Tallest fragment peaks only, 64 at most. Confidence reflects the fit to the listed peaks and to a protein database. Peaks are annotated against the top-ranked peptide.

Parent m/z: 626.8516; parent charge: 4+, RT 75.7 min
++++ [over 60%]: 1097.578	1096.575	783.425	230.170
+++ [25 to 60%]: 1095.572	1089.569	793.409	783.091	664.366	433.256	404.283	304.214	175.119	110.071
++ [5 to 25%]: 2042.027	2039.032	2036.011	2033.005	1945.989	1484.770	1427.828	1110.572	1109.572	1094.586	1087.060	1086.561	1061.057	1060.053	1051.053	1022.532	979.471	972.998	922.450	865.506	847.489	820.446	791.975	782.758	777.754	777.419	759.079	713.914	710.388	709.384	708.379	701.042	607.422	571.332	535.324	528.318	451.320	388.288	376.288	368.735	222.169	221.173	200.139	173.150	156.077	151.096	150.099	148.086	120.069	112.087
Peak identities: y1 175.119, y2 607.422, y2^2 304.214, y3^2 368.735, y4 865.506, y4^2 433.256, y8^2 791.975, y8^3 528.318, y9^3 571.332, y12^2 1051.053, y12^3 701.042, b1 404.283, b2 535.324, b3 664.366, b4 793.409, b5 922.450, b6 979.471, b9^2 820.446, y4-H2O 847.489, a1 376.288, imm R-NH3 112.087
Top candidate: [TMTpro]-VMEEEGLK[TMTpro]DEEK[TMTpro]R
Confidence: 0.99
Formula: C89[13C]21H185N21[15N]6O35S
Calculated monoisotopic mass: 2503.3774 Da
Error: -0.0 ppm
Share of listed intensity explained: 32%
From protein: Serine/threonine-protein kinase 38 (STK38, Q15208)
Location: 51-63
Measured neutral mass: 2503.377 Da
Order taken from the database: L7-D9

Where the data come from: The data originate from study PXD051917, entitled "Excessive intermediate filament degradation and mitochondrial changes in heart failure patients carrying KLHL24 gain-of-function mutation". The sample was sourced from Homo sapiens. The digestion used trypsin. Mass spectrometer: Orbitrap Exploris 480. Fragmentation method: HCD.